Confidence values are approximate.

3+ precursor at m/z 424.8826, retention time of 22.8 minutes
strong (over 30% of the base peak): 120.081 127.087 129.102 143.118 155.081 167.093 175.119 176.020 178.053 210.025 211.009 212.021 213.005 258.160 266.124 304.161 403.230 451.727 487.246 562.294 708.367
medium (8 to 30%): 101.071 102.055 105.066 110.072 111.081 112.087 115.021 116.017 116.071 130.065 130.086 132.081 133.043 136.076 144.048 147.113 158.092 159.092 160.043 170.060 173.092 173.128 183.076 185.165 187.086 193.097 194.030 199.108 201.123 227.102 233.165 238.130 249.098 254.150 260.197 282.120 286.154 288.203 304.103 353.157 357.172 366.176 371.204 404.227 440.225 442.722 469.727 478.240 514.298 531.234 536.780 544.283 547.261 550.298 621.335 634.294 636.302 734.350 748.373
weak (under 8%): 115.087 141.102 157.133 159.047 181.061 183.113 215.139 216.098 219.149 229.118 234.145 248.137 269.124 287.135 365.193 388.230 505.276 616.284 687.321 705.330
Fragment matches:
y1 +R: 175.119
y2 +E: 304.161
y3 +V: 403.230
y4 +F: 550.298
y5 +A: 621.335
y6 +S: 708.367
y7++ +H(+57.02): 451.727
y8++ +A: 487.246
y9++ +V: 536.780
y1-NH3: 158.092
y2-H2O: 286.154
y2-NH3: 287.135
y7-H2O++: 442.722
y8-H2O++: 478.240
b2-H2O: 183.076
b5-H2O: 547.261
b6-H2O: 634.294
b7-H2O: 705.330
a1: 102.055
a2: 173.092
int. AH(+57.02)S: 353.157
int. VAH(+57.02): 365.193
Imm-H: 110.072
Imm-R-NH3: 112.087
Imm-F: 120.081
Proposed sequence: EAVAH(+57.02)SAFVER
Reliability: 0.90
Molecular formula: C55H85N17O18 | Mass error: +0.1 ppm | Bond coverage: 9 of 10 | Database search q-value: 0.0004 | Observed mass: 1271.626 Da | Residues the ladder does not order: E1-A2

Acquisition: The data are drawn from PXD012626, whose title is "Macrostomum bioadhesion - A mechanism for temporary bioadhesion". Taxon: Macrostomum lignano. The sample: strain: DV1; material: adhesive footprints. The protease used was trypsin. For these measurements the instrument was Q Exactive and fragmentation was done by HCD.